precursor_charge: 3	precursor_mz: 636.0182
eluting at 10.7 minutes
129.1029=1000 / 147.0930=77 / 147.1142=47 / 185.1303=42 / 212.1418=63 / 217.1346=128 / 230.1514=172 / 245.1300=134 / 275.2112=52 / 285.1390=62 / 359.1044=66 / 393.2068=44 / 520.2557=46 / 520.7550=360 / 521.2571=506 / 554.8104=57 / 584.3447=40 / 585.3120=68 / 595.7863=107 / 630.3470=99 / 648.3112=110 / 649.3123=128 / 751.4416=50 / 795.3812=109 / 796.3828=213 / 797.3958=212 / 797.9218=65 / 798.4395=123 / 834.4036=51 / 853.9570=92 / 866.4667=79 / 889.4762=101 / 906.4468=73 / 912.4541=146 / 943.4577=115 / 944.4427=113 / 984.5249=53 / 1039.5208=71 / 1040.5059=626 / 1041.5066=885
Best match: KAIAEAVDNKDAEYIKK (0.90)
Formula: C84H140N22O28
Mass error: +6.3 ppm
Explained intensity: 26%
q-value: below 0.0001
From protein: Methyltetrahydrofolate:corrinoid/iron-sulfur protein methyltransferase (DEACI_1617, A0A8S0XDE0)
Precursor neutral mass: 1905.033 Da
Fragment assignments:
129.1029: y1-H2O
798.4395: b8
889.4762: y16²⁺
630.3470: precursor-NH3³⁺
853.9570: y15²⁺
866.4667: y7
554.8104: y9²⁺
275.2112: y2
751.4416: y6
147.1142: y1
584.3447: b6

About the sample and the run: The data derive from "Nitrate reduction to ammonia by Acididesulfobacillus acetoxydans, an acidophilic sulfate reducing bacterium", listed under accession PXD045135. In terms of species, the sample is from Acididesulfobacillus acetoxydans. Experimental condition: strain: DSM 29876; material: cells; medium: anoxic basal medium with glycerol and yeast extract; time: mid-exponential phase; treatment: sulfate as electron acceptor (20 mM sulfate). Protein digestion was performed with trypsin. Mass spectrometer Orbitrap Exploris 480, fragmentation HCD.